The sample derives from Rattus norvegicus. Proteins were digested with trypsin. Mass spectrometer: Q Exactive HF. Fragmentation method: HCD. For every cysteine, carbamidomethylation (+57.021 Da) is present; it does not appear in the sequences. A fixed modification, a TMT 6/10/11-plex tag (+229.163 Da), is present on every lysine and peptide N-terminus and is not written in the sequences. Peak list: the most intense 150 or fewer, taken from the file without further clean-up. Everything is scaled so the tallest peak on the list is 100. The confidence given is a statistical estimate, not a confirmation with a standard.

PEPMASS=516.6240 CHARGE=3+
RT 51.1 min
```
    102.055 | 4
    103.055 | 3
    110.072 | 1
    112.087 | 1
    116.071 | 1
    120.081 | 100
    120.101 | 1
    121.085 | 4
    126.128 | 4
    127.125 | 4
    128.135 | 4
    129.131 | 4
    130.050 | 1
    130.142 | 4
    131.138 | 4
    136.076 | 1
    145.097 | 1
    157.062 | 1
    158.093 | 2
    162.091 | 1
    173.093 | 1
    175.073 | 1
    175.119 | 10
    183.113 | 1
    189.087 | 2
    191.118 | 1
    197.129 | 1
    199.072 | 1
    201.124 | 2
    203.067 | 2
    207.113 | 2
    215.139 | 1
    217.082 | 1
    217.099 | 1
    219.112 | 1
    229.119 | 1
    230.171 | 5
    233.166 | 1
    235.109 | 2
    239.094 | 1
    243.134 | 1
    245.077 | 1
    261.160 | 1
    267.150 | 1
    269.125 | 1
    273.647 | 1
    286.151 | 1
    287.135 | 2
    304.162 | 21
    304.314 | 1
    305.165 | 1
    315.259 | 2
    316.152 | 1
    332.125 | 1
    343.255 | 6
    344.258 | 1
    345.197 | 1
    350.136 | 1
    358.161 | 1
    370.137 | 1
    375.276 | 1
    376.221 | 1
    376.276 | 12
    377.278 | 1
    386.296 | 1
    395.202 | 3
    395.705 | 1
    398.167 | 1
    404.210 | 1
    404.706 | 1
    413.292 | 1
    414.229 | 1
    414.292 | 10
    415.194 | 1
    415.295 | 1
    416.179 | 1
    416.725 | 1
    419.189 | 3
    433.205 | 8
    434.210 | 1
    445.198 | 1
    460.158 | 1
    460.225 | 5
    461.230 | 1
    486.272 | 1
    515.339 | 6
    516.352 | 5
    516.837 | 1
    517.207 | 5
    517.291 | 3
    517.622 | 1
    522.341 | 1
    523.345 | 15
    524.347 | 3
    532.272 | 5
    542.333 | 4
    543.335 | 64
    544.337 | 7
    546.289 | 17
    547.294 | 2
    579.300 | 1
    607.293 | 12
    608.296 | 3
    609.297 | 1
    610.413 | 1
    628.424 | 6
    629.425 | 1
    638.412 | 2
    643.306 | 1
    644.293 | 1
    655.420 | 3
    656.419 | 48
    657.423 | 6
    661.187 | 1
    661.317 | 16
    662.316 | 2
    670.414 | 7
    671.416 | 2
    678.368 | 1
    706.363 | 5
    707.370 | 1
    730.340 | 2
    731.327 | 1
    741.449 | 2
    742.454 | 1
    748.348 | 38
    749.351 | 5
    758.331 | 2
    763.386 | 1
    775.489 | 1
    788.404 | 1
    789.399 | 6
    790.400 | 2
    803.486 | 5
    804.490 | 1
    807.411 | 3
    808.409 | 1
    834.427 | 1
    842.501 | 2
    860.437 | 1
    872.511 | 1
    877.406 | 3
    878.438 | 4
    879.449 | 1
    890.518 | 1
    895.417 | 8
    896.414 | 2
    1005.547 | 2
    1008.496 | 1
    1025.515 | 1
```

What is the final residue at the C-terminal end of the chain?
K = lysine.

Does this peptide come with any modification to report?
No, nothing to report.

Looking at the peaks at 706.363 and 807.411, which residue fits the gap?
That is a gap of 101.048, so it matches threonine (T) (residue mass 101.048).

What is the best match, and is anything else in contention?
1) DDFVTAFFK, 99%

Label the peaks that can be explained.
mz,ion
376.276,y1
523.345,y2
670.414,y3
741.449,y4
842.501,y5
345.197,b1
460.225,b2
607.293,b3
706.363,b4
807.411,b5
1025.515,b7
789.399,b5-H2O
860.437,b6-H2O
579.300,a3
678.368,a4
120.081,imm. F
230.171,tag ion
126.128,reporter
127.125,reporter
128.135,reporter
129.131,reporter
130.142,reporter
131.138,reporter
121.085,imm. F 13C
377.278,y1 13C
461.230,b2 13C
524.347,y2 13C
608.296,b3 13C
609.297,b3 13C2
671.416,y3 13C
707.370,b4 13C
742.454,y4 13C
790.400,b5-H2O 13C
808.409,b5 13C

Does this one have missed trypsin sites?
None were missed.

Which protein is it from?
Cilia- and flagella-associated protein 300 (Cfap300, Q68FQ4), residues 60 to 68 (other genes whose proteins hold it: 1).